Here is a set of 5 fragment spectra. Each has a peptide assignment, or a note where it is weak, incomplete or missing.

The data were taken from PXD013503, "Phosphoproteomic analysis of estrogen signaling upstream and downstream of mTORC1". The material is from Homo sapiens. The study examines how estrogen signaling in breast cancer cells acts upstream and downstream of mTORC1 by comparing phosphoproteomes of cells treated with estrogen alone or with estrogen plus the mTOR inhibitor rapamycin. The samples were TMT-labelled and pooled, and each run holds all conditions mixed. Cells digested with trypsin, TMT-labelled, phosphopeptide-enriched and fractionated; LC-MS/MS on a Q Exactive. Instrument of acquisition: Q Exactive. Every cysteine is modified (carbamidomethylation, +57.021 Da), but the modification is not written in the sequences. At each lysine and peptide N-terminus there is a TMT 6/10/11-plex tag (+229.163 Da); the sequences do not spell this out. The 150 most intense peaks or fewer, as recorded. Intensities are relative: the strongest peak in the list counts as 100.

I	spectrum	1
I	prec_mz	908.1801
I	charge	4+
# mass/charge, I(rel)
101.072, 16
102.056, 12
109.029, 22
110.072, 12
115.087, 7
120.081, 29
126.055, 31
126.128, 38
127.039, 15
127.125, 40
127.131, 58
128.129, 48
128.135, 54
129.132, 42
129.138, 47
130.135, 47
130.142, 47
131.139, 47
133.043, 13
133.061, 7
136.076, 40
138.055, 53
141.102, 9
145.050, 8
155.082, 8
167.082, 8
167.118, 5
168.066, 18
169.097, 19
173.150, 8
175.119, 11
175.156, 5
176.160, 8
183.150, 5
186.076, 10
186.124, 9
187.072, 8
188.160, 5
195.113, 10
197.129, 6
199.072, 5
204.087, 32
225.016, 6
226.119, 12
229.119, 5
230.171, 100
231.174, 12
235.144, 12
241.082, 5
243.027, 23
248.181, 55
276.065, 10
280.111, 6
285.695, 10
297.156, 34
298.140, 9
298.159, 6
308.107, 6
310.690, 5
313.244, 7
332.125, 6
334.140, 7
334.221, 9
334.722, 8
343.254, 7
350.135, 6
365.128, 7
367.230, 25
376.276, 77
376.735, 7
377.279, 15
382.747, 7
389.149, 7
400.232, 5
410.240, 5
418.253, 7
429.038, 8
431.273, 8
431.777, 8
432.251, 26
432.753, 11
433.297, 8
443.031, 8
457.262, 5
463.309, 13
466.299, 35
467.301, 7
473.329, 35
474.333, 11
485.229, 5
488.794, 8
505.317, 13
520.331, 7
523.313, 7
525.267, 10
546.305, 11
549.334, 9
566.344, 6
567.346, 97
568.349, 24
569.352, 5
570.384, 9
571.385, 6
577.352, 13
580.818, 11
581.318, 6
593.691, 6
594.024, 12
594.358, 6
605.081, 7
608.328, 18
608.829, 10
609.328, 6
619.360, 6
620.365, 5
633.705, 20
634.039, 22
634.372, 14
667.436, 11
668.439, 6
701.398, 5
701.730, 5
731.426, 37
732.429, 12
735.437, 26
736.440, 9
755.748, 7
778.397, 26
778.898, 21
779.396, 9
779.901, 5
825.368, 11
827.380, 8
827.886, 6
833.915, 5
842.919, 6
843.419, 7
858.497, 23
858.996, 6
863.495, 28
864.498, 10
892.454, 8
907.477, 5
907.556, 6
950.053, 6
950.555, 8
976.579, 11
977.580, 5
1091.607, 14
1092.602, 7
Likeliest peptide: no confident match

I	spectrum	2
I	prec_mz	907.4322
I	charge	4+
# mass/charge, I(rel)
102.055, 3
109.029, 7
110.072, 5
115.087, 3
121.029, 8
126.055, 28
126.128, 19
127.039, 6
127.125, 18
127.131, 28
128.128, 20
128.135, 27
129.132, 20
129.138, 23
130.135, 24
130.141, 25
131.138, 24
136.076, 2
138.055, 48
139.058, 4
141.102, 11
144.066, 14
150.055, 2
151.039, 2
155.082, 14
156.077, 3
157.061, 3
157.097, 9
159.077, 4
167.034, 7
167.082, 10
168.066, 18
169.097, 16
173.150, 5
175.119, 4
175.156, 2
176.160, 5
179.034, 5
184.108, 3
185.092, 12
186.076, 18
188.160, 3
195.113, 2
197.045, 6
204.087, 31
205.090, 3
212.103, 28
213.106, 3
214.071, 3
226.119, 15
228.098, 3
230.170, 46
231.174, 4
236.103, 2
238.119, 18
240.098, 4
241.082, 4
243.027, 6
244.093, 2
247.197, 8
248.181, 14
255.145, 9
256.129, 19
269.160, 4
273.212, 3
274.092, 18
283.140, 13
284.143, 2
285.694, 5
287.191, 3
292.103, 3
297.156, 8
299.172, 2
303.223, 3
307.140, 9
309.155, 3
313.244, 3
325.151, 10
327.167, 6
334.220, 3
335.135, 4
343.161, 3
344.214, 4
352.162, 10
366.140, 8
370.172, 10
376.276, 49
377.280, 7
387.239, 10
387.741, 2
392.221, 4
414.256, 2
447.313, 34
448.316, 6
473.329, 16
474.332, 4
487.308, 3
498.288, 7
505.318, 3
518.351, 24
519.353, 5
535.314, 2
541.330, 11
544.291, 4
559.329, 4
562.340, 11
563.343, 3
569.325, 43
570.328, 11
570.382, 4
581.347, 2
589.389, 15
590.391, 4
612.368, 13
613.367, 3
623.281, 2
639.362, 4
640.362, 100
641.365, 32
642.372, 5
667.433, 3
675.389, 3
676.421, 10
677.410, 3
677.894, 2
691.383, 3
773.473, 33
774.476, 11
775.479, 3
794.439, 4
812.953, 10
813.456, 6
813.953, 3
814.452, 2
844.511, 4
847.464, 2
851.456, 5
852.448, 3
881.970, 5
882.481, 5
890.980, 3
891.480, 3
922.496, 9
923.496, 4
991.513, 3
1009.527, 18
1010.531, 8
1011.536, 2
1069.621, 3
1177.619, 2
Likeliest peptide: no confident match

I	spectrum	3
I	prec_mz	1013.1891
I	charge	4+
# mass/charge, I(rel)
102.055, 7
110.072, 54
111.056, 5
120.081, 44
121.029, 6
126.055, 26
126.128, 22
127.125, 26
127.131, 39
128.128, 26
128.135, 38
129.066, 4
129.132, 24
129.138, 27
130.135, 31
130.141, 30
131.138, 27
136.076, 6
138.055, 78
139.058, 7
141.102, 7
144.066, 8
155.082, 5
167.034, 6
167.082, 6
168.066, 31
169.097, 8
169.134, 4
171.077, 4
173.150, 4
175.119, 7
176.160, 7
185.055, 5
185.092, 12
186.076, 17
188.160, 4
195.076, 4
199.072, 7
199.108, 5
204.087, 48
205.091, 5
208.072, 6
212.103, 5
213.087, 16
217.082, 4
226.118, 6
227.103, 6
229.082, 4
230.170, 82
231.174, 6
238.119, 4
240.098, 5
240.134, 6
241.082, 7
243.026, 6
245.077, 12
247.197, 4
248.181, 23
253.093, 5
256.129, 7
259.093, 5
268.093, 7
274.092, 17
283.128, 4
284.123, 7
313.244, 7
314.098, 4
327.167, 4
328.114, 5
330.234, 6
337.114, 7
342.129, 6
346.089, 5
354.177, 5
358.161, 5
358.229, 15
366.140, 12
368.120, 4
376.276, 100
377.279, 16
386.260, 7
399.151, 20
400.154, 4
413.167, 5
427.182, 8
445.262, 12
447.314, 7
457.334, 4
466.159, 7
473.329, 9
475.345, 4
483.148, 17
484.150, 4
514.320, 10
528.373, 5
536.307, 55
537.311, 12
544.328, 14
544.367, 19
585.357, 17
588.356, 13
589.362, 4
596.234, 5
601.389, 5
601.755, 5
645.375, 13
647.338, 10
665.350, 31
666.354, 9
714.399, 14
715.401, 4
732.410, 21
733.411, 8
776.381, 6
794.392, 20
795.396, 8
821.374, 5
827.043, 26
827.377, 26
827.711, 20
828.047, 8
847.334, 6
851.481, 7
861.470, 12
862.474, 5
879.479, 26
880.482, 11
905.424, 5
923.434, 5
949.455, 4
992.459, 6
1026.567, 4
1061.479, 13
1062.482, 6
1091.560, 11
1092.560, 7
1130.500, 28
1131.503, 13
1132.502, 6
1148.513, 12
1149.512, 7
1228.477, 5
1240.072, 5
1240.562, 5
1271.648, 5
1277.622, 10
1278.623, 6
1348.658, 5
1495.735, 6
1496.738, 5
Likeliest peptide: no reliable match

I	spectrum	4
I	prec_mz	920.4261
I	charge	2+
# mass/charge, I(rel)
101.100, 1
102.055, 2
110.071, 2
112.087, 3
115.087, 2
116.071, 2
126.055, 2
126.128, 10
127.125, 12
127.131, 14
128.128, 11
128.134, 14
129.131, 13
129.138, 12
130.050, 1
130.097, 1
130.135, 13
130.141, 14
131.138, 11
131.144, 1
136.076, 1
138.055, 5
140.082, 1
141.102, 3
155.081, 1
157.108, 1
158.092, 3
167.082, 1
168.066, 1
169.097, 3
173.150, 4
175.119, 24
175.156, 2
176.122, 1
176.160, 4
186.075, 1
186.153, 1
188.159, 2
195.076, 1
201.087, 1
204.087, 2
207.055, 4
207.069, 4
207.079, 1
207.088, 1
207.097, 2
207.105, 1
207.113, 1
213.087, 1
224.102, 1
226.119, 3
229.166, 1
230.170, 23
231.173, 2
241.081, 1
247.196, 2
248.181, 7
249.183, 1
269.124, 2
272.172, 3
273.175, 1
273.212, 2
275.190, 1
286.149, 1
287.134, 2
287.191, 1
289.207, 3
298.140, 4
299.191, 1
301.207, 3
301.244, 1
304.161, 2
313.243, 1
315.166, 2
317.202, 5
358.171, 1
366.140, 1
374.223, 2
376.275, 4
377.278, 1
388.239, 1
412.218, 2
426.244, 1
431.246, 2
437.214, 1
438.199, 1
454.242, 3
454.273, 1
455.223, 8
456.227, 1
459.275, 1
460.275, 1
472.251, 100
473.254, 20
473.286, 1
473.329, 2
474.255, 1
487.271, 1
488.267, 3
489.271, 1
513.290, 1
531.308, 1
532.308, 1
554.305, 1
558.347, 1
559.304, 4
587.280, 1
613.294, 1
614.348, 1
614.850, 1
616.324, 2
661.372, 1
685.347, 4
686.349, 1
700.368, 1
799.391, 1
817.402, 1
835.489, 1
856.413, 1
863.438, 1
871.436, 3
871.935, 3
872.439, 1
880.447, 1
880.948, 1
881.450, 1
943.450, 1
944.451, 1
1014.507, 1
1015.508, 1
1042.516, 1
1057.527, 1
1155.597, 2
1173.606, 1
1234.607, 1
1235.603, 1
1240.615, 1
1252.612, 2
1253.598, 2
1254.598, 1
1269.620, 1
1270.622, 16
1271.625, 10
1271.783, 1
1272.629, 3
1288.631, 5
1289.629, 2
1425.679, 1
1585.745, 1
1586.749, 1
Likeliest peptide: SGGGAGSNGS[Phospho]VLDPAER
Certainty: tentative
Also possible: SGGGAGS[Phospho]NGSVLDPAER [tentative]
The site of the modification is ambiguous.
Fragment ions (first sequence): 102.055: immonium E, 112.087: immonium R-NH3, 126.128: tag reporter, 127.125: tag reporter, 127.131: tag reporter, 128.128: tag reporter, 128.134: tag reporter, 129.131: tag reporter, 129.138: tag reporter, 130.135: tag reporter, 130.141: tag reporter, 131.138: tag reporter, 131.144: tag reporter, 141.102: PA-CO internal, 157.108: y1-H2O, 158.092: y1-NH3, 169.097: PA internal, 175.119: y1, 176.122: y1 isotope, 201.087: AE internal, 213.087: DP internal, 230.170: intact tag, 231.173: intact tag isotope, 286.149: y2-H2O, 287.134: y2-NH3, 289.207: a1, 298.140: PAE internal, 304.161: y2, 317.202: b1, 358.171: y3-NH3, 374.223: b2, 431.246: b3, 454.242: y4-H2O, 455.223: y4-NH3, 456.227: y4-NH3 isotope, 460.275: a4, 472.251: y4, 473.254: y4 isotope, 474.255: y4 2nd isotope, 488.267: b4, 489.271: b4 isotope, 531.308: a5, 532.308: a5 isotope, 559.304: b5, 587.280: y5, 616.324: b6, 685.347: b7-H2O, 686.349: b7-H2O isotope, 700.368: y6, 799.391: b8-H2O, 817.402: b8, 856.413: b9-H2O, 871.436: prec-H3PO4^2, 871.935: prec-H3PO4^2 isotope, 872.439: prec-H3PO4^2 2nd isotope, 943.450: b10-H3PO4, 944.451: b10-H3PO4 isotope, 1042.516: b11-H3PO4, 1155.597: b12-H3PO4, 1270.622: b13-H3PO4, 1271.625: b13-H3PO4 isotope, 1272.629: b13-H3PO4 2nd isotope, 1425.679: y16-H3PO4

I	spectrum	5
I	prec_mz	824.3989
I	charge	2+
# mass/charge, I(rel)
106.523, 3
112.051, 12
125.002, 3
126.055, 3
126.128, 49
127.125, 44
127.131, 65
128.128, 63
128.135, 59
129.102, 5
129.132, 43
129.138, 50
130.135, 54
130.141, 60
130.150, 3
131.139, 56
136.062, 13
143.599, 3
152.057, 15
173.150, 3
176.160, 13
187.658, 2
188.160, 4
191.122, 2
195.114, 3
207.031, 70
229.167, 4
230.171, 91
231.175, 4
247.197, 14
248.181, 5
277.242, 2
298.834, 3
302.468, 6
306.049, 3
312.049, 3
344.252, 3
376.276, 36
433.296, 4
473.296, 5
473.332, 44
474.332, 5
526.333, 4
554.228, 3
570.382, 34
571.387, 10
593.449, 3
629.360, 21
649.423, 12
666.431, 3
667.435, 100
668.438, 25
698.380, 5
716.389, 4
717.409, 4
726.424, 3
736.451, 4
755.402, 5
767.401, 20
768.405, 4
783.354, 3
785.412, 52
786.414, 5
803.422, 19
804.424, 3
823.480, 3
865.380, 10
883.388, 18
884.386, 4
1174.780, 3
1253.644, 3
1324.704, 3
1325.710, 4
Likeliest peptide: SRSSS[Phospho]S[Phospho]PPPK
Certainty: doubtful
Also possible: SRSS[Phospho]SS[Phospho]PPPK [doubtful]; SRS[Phospho]SSS[Phospho]PPPK [doubtful]; S[Phospho]RSSSS[Phospho]PPPK [doubtful]
The site of the modification is ambiguous.
Fragment ions (first sequence): 126.128: tag reporter, 127.125: tag reporter, 127.131: tag reporter, 128.128: tag reporter, 128.135: tag reporter, 129.132: tag reporter, 129.138: tag reporter, 130.135: tag reporter, 130.141: tag reporter, 131.139: tag reporter, 230.171: intact tag, 231.175: intact tag isotope, 376.276: y1, 473.332: y2, 474.332: y2 isotope, 570.382: y3, 571.387: y3 isotope, 629.360: b4-H2O, 649.423: y4-H2O, 667.435: y4, 668.438: y4 isotope, 716.389: b5-H3PO4, 736.451: y5-H3PO4, 883.388: b6-H3PO4, 884.386: b6-H3PO4 isotope